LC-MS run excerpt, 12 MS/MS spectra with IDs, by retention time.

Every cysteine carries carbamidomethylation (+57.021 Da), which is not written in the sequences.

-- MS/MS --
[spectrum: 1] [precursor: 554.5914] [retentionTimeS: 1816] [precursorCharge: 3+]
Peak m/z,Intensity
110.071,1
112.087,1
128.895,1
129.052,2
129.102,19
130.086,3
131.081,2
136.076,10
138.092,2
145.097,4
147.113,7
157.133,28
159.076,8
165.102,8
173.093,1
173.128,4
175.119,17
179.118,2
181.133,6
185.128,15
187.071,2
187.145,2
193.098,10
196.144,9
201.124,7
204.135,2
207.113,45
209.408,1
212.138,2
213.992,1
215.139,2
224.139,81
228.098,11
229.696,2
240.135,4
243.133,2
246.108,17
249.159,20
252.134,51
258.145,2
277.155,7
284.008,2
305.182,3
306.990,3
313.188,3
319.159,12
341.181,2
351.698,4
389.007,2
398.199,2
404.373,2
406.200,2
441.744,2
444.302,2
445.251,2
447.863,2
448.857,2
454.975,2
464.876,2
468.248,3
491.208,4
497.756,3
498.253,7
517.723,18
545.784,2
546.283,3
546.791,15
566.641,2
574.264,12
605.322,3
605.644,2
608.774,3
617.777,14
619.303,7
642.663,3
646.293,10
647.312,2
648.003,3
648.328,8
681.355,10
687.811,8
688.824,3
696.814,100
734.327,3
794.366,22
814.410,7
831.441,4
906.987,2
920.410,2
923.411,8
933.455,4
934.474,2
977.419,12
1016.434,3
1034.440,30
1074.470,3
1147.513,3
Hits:
1. (+42.01)-NLTGSLGGGEDKGDGDK (near certain)
Source protein: Complexin-3 (CPLX3, Q8WVH0) | Position in protein: 15-31
Peaks accounted for: 696.814 y15^2+, 252.134 b2-H2O, 1034.440 y11, 129.102 y1-H2O, 517.723 y11^2+, 246.108 y5^2+, 617.777 y13^2+, 977.419 y10, 319.159 y3, 574.264 y12^2+, 646.293 y14^2+, 687.811 y15-H2O^2+, 147.113 y1, 619.303 y6, 491.208 y5, 240.135 int. GSL-H2O, 734.327 y7, 1147.513 y12, 130.086 y1-NH3, 1016.434 y11-H2O, 608.774 y13-H2O^2+, 464.876 y15^3+, 920.410 y9, 258.145 int. GSL

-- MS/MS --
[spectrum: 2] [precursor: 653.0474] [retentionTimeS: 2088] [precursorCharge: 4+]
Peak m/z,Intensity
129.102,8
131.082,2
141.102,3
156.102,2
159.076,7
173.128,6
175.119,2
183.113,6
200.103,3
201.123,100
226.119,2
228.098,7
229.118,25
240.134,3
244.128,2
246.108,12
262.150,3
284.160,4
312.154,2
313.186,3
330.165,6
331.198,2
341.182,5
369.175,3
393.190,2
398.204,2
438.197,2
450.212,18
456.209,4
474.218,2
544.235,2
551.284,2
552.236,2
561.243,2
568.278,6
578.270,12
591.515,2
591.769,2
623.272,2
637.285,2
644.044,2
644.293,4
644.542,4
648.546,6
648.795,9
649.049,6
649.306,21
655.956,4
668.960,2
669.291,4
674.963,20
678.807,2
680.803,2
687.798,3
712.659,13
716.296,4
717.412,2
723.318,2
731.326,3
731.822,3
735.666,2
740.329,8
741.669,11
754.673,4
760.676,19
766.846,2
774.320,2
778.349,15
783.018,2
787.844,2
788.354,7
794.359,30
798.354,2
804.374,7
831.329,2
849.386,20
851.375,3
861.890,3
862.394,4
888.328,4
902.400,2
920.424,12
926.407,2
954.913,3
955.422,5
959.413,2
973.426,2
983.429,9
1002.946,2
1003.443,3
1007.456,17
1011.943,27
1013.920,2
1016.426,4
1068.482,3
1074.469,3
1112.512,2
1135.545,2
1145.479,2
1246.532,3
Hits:
1. N(+0.98)LTGSLGGGEDKGDGDKSAAEAQGMSR (near certain)
Source protein: Complexin-3 (CPLX3, Q8WVH0) | Position in protein: 15-41
Peaks accounted for: 201.123 a2, 794.359 y25^3+, 1011.943 y21^2+, 229.118 b2, 649.306 y6, 674.963 y21^3+, 849.386 y8, 760.676 y24^3+, 450.212 y4, 1007.456 y10, 778.349 y7, 712.659 y22^3+, 920.424 y9, 578.270 y5, 246.108 int. TGS, 741.669 y23^3+, 983.429 y20^2+, 648.795 prec-NH3^4+, 740.329 y15^2+, 804.374 y16^2+, 159.076 int. TG, 228.098 int. TGS-H2O, 649.049 prec-NH3^4+ iso1, 330.165 b3, 568.278 y11^2+, 648.546 prec-H2O^4+, 955.422 y19^2+ iso1, 862.394 y17^2+ iso1, 456.209 b5-H2O, 655.956 y20^3+, 369.175 b4-H2O, 954.913 y19^2+, 731.822 y15-H2O^2+ iso1, 861.890 y17^2+, 1068.482 y22^2+, 262.150 y2, 731.326 y15-H2O^2+, 200.103 int. AQ, 131.082 int. TG-CO, 1135.545 y11, 561.243 y5-NH3, 393.190 y3, 244.128 int. DK, 175.119 y1, 474.218 b5, 926.407 y18^2+, 312.154 b3-H2O, 1112.512 b12-H2O

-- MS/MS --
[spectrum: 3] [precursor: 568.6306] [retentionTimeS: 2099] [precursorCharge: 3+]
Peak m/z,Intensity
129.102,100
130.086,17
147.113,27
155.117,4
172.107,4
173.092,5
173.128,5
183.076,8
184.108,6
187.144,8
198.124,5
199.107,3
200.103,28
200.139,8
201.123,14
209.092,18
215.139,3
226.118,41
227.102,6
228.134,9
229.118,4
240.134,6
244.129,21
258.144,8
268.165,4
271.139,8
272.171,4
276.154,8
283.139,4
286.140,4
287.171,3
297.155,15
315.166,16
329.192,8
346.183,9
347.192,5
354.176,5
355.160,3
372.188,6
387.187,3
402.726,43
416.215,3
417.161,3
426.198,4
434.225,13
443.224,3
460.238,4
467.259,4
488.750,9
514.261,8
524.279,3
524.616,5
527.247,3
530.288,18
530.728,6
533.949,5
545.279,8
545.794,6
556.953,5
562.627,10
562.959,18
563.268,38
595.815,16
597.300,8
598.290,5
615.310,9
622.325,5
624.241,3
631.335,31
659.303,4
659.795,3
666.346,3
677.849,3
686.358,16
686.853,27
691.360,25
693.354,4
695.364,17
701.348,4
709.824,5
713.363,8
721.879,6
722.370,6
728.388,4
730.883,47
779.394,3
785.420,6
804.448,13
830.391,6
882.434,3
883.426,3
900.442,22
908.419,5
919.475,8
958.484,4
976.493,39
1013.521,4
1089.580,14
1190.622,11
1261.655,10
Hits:
1. DKAQATLGDLKQ(+0.98)SAEK (near certain)
Source protein: Complexin-3 (CPLX3, Q8WVH0) | Position in protein: 139-154
Peaks accounted for: 129.102 y1-H2O, 730.883 y14^2+, 402.726 y7^2+, 226.118 b2-H2O, 976.493 y9, 563.268 y5, 631.335 y12^2+, 200.103 int. AQ, 686.853 y13-NH3^2+, 147.113 y1, 691.360 y6, 900.442 b9, 244.129 b2, 562.959 prec-NH3^3+, 530.288 y15^3+, 695.364 y13^2+, 130.086 y1-NH3, 595.815 y11^2+, 315.166 b3, 686.358 y13-H2O^2+, 297.155 b3-H2O, 201.123 int. DL-CO, 1089.580 y10, 804.448 y7, 434.225 y4, 1190.622 y11, 1261.655 y12, 562.627 prec-H2O^3+, 346.183 y6^2+, 615.310 b6, 488.750 y9^2+, 276.154 y2, 919.475 y8, 597.300 b6-H2O, 187.144 int. TL-CO, 514.261 b5, 200.139 int. KA, 258.144 y2-H2O, 271.139 int. AQA, 721.879 y14-H2O^2+, 372.188 int. AQAT, 785.420 b8, 227.102 b2-NH3, 722.370 y14-NH3^2+, 347.192 y3, 622.325 y12-H2O^2+, 173.092 int. AT, 1013.521 b10, 728.388 b7, 286.140 int. LGD, 229.118 int. DL, 426.198 b4-NH3, 460.238 y8^2+, 958.484 y9-H2O, 172.107 int. AQ-CO, 443.224 b4, 417.161 int. Q(+0.98)SAE, 779.394 b15^2+, 387.187 int. TLGD, 215.139 int. TL, 416.215 y4-H2O, 882.434 b9-H2O, 287.171 a3

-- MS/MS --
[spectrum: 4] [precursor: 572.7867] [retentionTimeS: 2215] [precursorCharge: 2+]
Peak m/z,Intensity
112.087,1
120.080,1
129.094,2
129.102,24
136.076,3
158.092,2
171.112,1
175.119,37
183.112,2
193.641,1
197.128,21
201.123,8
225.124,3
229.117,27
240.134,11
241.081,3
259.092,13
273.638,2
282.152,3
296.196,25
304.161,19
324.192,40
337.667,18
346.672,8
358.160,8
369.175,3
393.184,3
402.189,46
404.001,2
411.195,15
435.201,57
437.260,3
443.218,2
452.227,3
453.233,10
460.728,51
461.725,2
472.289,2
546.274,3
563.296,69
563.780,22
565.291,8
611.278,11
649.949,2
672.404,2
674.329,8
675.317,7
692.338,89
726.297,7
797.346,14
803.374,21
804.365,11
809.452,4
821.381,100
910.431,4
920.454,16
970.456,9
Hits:
1. (-17.03)-QLVEEKMER (near certain)
Source protein: Complexin-3 (CPLX3, Q8WVH0) | Position in protein: 50-58
Peaks accounted for: 821.381 y6, 692.338 y5, 563.296 y4, 435.201 y3, 460.728 y7^2+, 402.189 y6-H2O^2+, 324.192 b3, 175.119 y1, 229.117 int. VE, 296.196 a3, 563.780 prec-H2O^2+, 803.374 y6-H2O, 197.128 a2, 304.161 y2, 337.667 y5-H2O^2+, 920.454 y7, 411.195 y6^2+, 259.092 int. EE, 453.233 b4, 970.456 b8, 346.672 y5^2+, 358.160 int. VEE, 674.329 y5-H2O, 201.123 int. VE-CO, 675.317 y5-NH3, 241.081 int. EE-H2O, 282.152 y4^2+, 225.124 b2, 546.274 y4-NH3, 273.638 y4-NH3^2+, 158.092 y1-NH3, 112.087 imm. R-NH3

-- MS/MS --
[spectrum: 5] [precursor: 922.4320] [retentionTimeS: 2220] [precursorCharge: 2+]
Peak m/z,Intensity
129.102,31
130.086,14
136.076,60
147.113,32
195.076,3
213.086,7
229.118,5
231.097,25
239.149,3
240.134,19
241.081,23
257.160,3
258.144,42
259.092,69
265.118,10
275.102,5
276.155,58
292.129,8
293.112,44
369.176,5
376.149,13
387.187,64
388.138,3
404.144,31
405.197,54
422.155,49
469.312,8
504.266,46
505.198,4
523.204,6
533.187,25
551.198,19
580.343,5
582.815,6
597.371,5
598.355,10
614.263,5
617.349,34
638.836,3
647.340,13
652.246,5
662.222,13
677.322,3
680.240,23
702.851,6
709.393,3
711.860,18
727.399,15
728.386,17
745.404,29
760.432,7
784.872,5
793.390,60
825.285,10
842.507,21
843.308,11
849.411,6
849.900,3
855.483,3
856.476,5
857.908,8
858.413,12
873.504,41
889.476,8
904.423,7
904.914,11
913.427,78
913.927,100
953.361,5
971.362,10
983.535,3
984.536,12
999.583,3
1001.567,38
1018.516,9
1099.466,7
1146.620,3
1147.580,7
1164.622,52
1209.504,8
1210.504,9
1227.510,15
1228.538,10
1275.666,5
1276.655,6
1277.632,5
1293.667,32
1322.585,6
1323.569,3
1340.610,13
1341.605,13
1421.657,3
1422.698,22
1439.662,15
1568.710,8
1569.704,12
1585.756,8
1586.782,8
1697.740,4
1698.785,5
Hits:
1. EEYEEYQKQLVEEK (near certain)
Source protein: Complexin-3 (CPLX3, Q8WVH0) | Position in protein: 42-55
Peaks accounted for: 913.927 prec-NH3^2+, 913.427 prec-H2O^2+, 259.092 b2, 387.187 y3-H2O, 793.390 y12^2+, 136.076 imm. Y, 276.155 y2, 405.197 y3, 1164.622 y9, 422.155 b3, 504.266 y4, 293.112 int. EY, 258.144 y2-H2O, 873.504 y7, 1001.567 y8, 617.349 y5, 147.113 y1, 1293.667 y10, 404.144 b3-H2O, 129.102 y1-H2O, 745.404 y6, 231.097 a2, 533.187 b4-H2O, 241.081 b2-H2O, 680.240 b5, 1422.698 y11, 551.198 b4, 711.860 y11^2+, 728.386 y6-NH3, 727.399 y6-H2O, 1439.662 b11, 1227.510 b9, 130.086 y1-NH3, 1341.605 b10 iso1, 1340.610 b10, 647.340 y10^2+, 662.222 b5-H2O, 858.413 y13^2+ iso1, 1569.704 b12 iso1, 984.536 y8-NH3, 843.308 b6, 825.285 b6-H2O, 265.118 int. EY-CO, 971.362 b7, 1210.504 b9-H2O iso1, 292.129 int. YQ, 1585.756 y12, 1568.710 b12, 857.908 y13^2+, 469.312 int. KQLV, 1209.504 b9-H2O, 1099.466 b8, 702.851 y11-H2O^2+, 523.204 a4, 1322.585 b10-H2O, 582.815 y9^2+, 856.476 y7-NH3, 652.246 a5, 614.263 b9^2+, 229.118 int. VE, 275.102 int. EY-H2O, 953.361 b7-H2O, 1275.666 y10-H2O, 1697.740 b13, 1323.569 b10-NH3, 257.160 int. QK, 1146.620 y9-H2O, 855.483 y7-H2O, 1421.657 b11-H2O

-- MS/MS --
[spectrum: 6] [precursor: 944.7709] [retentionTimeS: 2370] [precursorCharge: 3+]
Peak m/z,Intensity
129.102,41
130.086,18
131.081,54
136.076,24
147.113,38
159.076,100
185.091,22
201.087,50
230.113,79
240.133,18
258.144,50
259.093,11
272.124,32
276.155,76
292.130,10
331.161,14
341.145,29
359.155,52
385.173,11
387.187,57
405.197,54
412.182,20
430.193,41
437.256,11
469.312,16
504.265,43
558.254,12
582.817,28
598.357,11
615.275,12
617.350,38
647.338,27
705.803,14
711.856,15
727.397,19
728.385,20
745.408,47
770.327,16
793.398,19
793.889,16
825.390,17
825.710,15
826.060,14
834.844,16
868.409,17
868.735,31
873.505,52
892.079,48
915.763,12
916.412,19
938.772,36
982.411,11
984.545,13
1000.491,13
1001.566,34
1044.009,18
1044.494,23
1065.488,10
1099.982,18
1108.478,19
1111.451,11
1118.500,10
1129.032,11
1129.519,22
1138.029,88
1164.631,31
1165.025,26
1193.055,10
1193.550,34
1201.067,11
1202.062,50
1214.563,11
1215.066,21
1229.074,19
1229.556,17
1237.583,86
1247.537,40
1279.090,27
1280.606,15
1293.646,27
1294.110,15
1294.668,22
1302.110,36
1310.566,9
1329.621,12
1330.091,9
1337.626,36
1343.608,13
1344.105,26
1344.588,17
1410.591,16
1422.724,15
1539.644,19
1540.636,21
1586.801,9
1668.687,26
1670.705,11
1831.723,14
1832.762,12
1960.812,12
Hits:
1. SAAEAQGMSREEYEEYQKQLVEEK (near certain)
Source protein: Complexin-3 (CPLX3, Q8WVH0) | Position in protein: 32-55
Peaks accounted for: 159.076 b2, 1138.029 y18^2+, 1237.583 y20^2+, 230.113 b3, 276.155 y2, 387.187 y3-H2O, 131.081 a2, 405.197 y3, 873.505 y7, 359.155 b4, 258.144 y2-H2O, 1202.062 y19^2+, 201.087 int. AE, 892.079 y22^3+, 745.408 y6, 504.265 y4, 430.193 b5, 129.102 y1-H2O, 1247.537 b12, 147.113 y1, 617.350 y5, 1337.626 y22^2+, 1302.110 y21^2+, 938.772 prec-H2O^3+, 1001.566 y8, 1193.550 y19-NH3^2+, 272.124 int. AAE, 1164.631 y9, 868.735 y21^3+ iso1, 341.145 b4-H2O, 582.817 y9^2+, 1279.090 b22^2+, 647.338 y10^2+, 1293.646 y10, 1668.687 b15, 1165.025 b20^2+, 1344.105 b23^2+ iso1, 136.076 imm. Y, 1129.519 y18-NH3^2+, 1215.066 b21^2+ iso1, 1540.636 b14 iso1, 728.385 y6-NH3, 412.182 b5-H2O, 1108.478 b19^2+, 1229.074 y20-NH3^2+, 727.397 y6-H2O, 1539.644 b14, 793.398 y12^2+, 1099.982 b19-NH3^2+, 1044.009 y16^2+, 130.086 y1-NH3, 868.409 y21^3+, 834.844 b15^2+, 1410.591 b13, 469.312 int. KQLV, 770.327 b14^2+, 711.856 y11^2+, 1422.724 y11, 1831.723 b16, 331.161 a4, 705.803 b13^2+, 1000.491 y15^2+, 1343.608 b23^2+, 984.545 y8-NH3, 558.254 b6, 615.275 b7, 915.763 y23^3+, 1214.563 b21^2+, 437.256 y7^2+, 259.093 int. EE, 1129.032 y18-H2O^2+, 1193.055 y19-H2O^2+, 1118.500 b11, 292.130 int. YQ

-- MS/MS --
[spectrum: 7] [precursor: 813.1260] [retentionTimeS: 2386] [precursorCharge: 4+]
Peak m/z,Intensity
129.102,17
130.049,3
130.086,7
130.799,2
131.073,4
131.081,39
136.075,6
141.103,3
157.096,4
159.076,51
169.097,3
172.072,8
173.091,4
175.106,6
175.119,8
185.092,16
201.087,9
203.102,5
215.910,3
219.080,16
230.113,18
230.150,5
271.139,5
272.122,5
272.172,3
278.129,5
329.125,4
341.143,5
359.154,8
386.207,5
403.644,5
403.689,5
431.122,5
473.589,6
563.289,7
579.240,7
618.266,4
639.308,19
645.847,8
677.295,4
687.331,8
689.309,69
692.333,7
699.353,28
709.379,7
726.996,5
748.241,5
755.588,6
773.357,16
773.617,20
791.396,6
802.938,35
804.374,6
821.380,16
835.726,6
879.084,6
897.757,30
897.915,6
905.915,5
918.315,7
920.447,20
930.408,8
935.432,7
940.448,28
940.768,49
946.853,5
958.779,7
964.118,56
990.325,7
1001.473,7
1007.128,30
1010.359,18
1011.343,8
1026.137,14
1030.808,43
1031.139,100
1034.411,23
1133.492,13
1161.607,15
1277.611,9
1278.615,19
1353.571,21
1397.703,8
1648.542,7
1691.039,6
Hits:
1. SAAEAQGMSREEYEEYQKQLVEEKMER via the M+1 peak (very likely)
Source protein: Complexin-3 (CPLX3, Q8WVH0) | Position in protein: 32-58
Peaks accounted for: 1031.139 y25^3+ iso1, 964.118 y23^3+, 159.076 b2, 1030.808 y25^3+, 131.081 a2, 1007.128 y24^3+, 897.757 y21^3+, 940.448 y22^3+, 920.447 y7, 230.113 b3, 821.380 y6, 773.357 y25^4+, 1161.607 y9, 359.154 b4, 175.119 y1, 709.379 y11^2+, 563.289 y4, 692.333 y5, 1001.473 y15^2+, 136.075 imm. Y, 272.122 int. AAE, 341.143 b4-H2O

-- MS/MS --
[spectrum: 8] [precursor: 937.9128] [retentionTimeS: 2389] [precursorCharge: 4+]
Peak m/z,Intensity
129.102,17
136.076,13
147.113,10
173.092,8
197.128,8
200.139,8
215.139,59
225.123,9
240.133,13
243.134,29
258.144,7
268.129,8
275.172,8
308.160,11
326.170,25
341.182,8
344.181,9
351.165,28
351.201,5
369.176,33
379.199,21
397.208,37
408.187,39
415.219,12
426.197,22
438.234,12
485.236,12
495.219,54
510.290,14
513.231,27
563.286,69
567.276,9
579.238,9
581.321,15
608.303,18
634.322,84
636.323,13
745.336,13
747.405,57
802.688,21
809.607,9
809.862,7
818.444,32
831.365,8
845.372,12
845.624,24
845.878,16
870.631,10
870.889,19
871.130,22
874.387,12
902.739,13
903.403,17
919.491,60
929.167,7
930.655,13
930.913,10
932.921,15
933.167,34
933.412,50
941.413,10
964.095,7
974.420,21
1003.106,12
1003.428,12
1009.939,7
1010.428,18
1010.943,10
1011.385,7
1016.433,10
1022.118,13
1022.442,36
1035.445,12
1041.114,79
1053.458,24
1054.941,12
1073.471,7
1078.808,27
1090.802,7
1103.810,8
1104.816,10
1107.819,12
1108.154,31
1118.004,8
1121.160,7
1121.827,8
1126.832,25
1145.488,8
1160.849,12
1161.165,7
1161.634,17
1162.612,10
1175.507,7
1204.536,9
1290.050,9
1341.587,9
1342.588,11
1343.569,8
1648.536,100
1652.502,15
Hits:
1. (+42.01)-NLTGSLGGGEDKGDGDKSAAEAQGMSREEYEEYQK (near certain)
Source protein: Complexin-3 (CPLX3, Q8WVH0) | Position in protein: 15-49
Peaks accounted for: 1041.114 y29^3+, 933.412 prec-H2O^4+, 1108.154 y31^3+ iso1, 1078.808 y30^3+, 1126.832 y32^3+, 845.624 y32^4+ iso1, 1053.458 y18^2+, 802.688 y21^3+, 974.420 y16^2+, 870.889 y33^4+ iso1, 129.102 y1-H2O, 845.878 y32^4+ iso2, 136.076 imm. Y, 745.336 y19^3+, 902.739 y24^3+, 438.234 y3, 845.372 y32^4+, 1003.106 y27^3+, 874.387 y14^2+, 1107.819 y31^3+, 1342.588 y10-H2O, 870.631 y33^4+, 147.113 y1, 567.276 y4, 1343.569 y10-NH3, 275.172 y2, 1009.939 y17^2+, 258.144 y2-NH3, 964.095 b29^3+

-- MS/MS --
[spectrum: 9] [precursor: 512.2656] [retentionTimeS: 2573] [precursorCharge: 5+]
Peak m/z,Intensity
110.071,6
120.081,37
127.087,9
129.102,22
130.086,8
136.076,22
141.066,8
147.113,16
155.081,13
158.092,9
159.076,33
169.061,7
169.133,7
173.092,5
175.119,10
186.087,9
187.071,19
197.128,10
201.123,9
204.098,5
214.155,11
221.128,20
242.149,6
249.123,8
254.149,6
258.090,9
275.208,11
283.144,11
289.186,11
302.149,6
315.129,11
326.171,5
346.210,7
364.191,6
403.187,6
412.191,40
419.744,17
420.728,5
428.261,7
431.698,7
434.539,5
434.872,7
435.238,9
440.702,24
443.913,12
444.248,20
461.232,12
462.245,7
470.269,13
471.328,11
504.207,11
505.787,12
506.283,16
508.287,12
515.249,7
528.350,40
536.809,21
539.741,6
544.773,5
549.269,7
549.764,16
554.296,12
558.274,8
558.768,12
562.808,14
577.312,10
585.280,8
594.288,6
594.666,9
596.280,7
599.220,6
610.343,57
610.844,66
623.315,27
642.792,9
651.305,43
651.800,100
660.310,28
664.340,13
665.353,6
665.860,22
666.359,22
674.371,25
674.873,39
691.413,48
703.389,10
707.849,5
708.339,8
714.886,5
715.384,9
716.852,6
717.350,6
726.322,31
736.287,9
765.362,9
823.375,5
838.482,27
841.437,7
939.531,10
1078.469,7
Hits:
1. QLTLQHHMGSADLNATFYGPVKK via the M+1 peak (very likely)
Source protein: Cullin-3 (CUL3, Q13618) | Position in protein: 547-569
Peaks accounted for: 651.800 b12-NH3^2+, 610.844 y11-H2O^2+ iso1, 610.343 y11-H2O^2+, 691.413 y6, 651.305 b12-H2O^2+, 528.350 y5, 120.081 imm. F, 159.076 int. SA, 660.310 b12^2+, 838.482 y7, 136.076 imm. Y, 129.102 y1-H2O, 221.128 int. TF-CO, 187.071 int. AD, 419.744 y7^2+, 147.113 y1, 562.808 y10^2+, 155.081 int. GP, 470.269 y8^2+, 505.787 y9^2+, 554.296 y10-NH3^2+, 558.768 b10-NH3^2+, 214.155 a2, 471.328 y4, 275.208 y2, 703.389 b6-H2O, 939.531 y8, 197.128 int. PV, 127.087 int. GP-CO, 158.092 int. NA-CO, 186.087 int. NA, 765.362 b14-NH3^2+, 708.339 b13-NH3^2+, 130.086 y1-NH3, 141.066 int. SA-H2O, 558.274 b10-H2O^2+, 249.123 int. TF, 346.210 y6^2+, 841.437 b7-NH3, 169.133 int. PV-CO, 515.249 b9-NH3^2+, 254.149 int. GPV, 717.350 b13^2+ iso1, 242.149 b2, 716.852 b13^2+, 594.288 b11-NH3^2+, 110.071 imm. H, 326.171 b3-NH3, 420.728 b7-H2O^2+, 173.092 int. AT, 707.849 b13-H2O^2+

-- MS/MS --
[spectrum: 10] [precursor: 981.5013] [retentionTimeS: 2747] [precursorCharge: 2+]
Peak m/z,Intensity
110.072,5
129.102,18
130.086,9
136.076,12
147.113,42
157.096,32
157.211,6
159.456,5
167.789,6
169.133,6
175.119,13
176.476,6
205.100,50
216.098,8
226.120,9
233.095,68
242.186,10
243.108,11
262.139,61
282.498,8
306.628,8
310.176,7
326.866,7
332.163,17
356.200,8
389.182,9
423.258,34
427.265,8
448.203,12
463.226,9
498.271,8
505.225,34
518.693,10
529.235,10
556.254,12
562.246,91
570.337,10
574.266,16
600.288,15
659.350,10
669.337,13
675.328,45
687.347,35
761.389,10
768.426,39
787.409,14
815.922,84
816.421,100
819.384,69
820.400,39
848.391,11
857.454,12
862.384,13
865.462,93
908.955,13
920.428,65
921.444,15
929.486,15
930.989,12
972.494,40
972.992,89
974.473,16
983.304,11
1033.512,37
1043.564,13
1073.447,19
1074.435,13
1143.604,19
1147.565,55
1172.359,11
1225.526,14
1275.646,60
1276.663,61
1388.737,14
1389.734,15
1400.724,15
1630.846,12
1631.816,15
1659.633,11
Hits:
1. TMVGGQLKNLTGSLGGGEDK (near certain)
Source protein: Complexin-3 (CPLX3, Q8WVH0) | Position in protein: 7-26
Peaks accounted for: 816.421 y17^2+ iso1, 865.462 y18^2+, 562.246 y6, 972.992 prec-NH3^2+, 815.922 y17^2+, 819.384 y9, 233.095 b2, 920.428 y10, 262.139 y2, 1275.646 y13, 1147.565 y12, 205.100 a2, 675.328 y7, 147.113 y1, 972.494 prec-H2O^2+, 1033.512 y11, 687.347 b7, 505.225 y5, 157.096 int. VG, 1143.604 b11, 129.102 y1-H2O, 332.163 b3, 574.266 b6, 1389.734 y14 iso1, 929.486 b9, 787.409 y16^2+, 1388.737 y14, 669.337 b7-H2O, 556.254 b6-H2O, 448.203 y4, 930.989 y19^2+, 1630.846 y17, 243.108 int. GGQ, 242.186 int. LK, 659.350 a7, 389.182 b4, 130.086 y1-NH3, 427.265 int. GQLK

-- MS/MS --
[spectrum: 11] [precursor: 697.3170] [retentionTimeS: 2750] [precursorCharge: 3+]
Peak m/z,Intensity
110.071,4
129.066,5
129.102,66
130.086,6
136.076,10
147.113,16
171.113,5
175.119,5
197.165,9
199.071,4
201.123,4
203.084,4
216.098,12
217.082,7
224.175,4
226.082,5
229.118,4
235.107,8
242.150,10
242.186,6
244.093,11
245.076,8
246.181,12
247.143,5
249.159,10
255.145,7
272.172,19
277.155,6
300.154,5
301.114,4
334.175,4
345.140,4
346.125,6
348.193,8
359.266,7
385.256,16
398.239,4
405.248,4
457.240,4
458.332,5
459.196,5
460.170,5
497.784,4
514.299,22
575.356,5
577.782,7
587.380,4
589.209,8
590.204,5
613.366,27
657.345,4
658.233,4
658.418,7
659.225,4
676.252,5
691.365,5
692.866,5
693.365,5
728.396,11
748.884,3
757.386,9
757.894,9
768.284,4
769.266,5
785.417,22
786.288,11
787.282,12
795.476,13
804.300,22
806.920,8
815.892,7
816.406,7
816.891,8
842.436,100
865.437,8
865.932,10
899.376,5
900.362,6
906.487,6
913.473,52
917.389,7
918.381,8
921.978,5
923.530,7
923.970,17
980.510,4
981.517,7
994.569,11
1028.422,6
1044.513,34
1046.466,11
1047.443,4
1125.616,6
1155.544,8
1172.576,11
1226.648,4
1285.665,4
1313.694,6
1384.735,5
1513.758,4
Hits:
1. NETDESQIQMAGGDVELPR via the M+1 peak (very likely)
Source protein: Complexin-3 (CPLX3, Q8WVH0) | Position in protein: 85-103
Peaks accounted for: 842.436 y8, 913.473 y9, 1044.513 y10, 613.366 y5, 785.417 y7, 804.300 b7, 514.299 y4, 272.172 y2, 385.256 y3, 216.098 a2, 728.396 y6, 244.093 b2, 786.288 b7-H2O, 1172.576 y11, 242.150 int. QI, 589.209 b5, 245.076 int. DE, 1155.544 y11-NH3, 217.082 int. TD, 255.145 y2-NH3, 917.389 b8, 577.782 y11-H2O^2+, 900.362 b8-NH3, 1028.422 b9-NH3, 346.125 int. ETD, 460.170 b4, 175.119 y1, 899.376 b8-H2O, 129.066 int. AG, 226.082 b2-H2O, 199.071 int. TD-H2O, 229.118 int. VE, 301.114 int. AGGD, 345.140 b3, 457.240 y9^2+, 1285.665 y12, 201.123 int. VE-CO, 203.084 int. MA, 658.233 b6-H2O

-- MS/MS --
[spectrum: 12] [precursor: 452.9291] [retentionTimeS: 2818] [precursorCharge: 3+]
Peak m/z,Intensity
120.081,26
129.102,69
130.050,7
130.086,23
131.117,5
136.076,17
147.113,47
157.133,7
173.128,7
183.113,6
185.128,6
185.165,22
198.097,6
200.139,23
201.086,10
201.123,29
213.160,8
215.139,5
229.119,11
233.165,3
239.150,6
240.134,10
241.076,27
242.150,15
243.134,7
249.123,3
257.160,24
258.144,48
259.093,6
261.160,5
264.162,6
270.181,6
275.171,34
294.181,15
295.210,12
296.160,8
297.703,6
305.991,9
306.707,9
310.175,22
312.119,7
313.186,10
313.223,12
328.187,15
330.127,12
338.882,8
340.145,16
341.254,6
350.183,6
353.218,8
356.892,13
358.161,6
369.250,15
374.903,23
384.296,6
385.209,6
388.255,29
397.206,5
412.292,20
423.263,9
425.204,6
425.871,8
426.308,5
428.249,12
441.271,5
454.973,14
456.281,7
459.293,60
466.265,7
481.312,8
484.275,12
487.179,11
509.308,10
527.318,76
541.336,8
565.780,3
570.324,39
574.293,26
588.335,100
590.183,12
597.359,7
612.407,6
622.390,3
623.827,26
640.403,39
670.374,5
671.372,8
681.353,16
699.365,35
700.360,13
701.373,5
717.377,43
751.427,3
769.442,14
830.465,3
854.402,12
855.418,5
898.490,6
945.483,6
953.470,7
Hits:
1. AKLVDLEEALQK (near certain)
Source protein: Keratin, type II cytoskeletal 75 (KRT75, O95678) | Position in protein: 411-422
Peaks accounted for: 588.335 y5, 527.318 b5, 129.102 y1-H2O, 459.293 y4, 258.144 y2-NH3, 147.113 y1, 717.377 y6, 570.324 y5-H2O, 640.403 b6, 699.365 y6-H2O, 275.171 y2, 388.255 y3, 201.123 int. DL-CO, 257.160 y2-H2O, 200.139 b2, 130.086 y1-NH3, 185.165 int. LV-CO, 412.292 b4, 328.187 int. LVD, 242.150 int. LQ, 769.442 b7, 313.223 b3, 330.127 int. EEA, 295.210 b3-H2O, 229.119 int. DL, 201.086 int. EA, 313.186 int. ALQ, 509.308 b5-H2O, 213.160 int. LV, 456.281 int. KLVD, 312.119 int. EEA-H2O, 243.134 int. LE, 157.133 int. AL-CO, 945.483 y8, 341.254 int. KLV, 185.128 int. AL, 350.183 y6-H2O^2+, 384.296 a4, 358.161 int. DLE, 264.162 b5^2+, 612.407 a6, 259.093 int. EE, 183.113 b2-NH3, 898.490 b8, 441.271 int. LVDL, 215.139 int. LE-CO, 622.390 b6-H2O, 830.465 y7, 751.427 b7-H2O

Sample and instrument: The biological source of the sample is Homo sapiens. Digestion was done with trypsin. Dissociation method: HCD.